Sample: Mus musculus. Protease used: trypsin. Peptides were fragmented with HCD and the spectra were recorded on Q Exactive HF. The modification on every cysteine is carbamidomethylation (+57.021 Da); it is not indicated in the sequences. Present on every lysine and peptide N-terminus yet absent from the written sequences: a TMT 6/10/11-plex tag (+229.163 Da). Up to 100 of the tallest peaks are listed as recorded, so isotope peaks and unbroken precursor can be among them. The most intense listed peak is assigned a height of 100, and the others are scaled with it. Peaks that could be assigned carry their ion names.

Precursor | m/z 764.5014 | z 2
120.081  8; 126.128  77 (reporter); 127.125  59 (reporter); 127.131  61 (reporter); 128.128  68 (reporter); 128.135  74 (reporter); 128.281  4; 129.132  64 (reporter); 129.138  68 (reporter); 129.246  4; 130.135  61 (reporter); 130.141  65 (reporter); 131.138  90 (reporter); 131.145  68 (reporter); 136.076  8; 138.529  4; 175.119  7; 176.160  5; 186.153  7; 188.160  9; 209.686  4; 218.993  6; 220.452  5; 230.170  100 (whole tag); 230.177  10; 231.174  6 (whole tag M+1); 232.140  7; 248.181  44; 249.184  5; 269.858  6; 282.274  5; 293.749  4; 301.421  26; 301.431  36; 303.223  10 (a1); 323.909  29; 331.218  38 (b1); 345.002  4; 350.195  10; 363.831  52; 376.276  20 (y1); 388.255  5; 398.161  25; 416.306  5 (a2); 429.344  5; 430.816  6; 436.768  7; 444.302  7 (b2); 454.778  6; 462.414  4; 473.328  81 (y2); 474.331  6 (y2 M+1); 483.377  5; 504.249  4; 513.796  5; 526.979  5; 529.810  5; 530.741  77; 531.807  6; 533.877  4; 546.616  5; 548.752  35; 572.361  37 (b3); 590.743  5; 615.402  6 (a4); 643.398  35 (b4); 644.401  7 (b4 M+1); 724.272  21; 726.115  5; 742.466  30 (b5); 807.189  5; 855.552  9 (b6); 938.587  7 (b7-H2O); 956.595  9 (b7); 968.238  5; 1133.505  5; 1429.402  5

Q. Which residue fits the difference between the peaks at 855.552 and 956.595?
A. They sit 101.043 apart, and that matches threonine (T) (residue mass 101.048).

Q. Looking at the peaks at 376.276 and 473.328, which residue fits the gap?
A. A gap of 97.052 fits proline (P), residue mass 97.053.

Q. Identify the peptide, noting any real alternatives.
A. TIQAVLTVPK, probability 99%

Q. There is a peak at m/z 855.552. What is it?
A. At m/z 855.552: b6, corresponding to the first 6 residues (TIQAVL), charge 1+.

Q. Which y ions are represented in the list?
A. y1 and y2.

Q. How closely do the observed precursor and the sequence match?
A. The error is +5.3 ppm relative to the theoretical m/z of 764.4974.

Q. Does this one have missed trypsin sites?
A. None present.